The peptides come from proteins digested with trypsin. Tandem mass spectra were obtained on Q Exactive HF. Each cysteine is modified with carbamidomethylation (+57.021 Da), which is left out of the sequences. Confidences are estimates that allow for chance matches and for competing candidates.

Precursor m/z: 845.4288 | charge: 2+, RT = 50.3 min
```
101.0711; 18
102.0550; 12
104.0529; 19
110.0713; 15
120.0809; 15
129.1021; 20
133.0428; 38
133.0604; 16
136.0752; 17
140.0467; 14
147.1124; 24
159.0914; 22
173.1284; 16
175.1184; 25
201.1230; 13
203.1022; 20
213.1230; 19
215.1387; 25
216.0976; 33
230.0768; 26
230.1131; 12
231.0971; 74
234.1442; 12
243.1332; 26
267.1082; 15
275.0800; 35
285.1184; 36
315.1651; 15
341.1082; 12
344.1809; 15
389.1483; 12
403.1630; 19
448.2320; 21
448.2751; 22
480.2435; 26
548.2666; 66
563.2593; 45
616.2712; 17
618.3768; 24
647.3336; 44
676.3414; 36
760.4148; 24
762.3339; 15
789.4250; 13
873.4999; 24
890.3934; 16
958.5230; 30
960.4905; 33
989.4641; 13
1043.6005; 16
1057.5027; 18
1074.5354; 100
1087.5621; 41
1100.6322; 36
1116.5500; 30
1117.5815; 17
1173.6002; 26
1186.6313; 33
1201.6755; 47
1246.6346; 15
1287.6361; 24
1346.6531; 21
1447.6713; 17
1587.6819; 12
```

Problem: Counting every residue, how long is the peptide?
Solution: Its length is 17 residues.

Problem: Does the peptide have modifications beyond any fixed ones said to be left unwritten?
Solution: The answer is no.

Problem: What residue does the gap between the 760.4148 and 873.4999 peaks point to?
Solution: The separation is 113.0851, consistent with leucine or isoleucine (L/I) at residue mass 113.0841.

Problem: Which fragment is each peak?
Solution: y1 = 147.11 | y5 = 548.27 | y6 = 647.33 | y7 = 760.41 | y8 = 873.50 | y10 = 1043.60 | y11 = 1100.63 | y12 = 1201.68 | b3 = 230.08 | y1-H2O = 129.10 | y3-H2O = 315.17 | int TGG = 216.10 | Q immonium = 101.07 | E immonium = 102.06 | M immonium = 104.05

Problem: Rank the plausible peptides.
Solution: GDGMQTGGLLIVSQEGK
Probability correct: 99%
Alternatives: -

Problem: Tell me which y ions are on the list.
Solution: y1, y5, y6, y7, y8, y10, y11 and y12.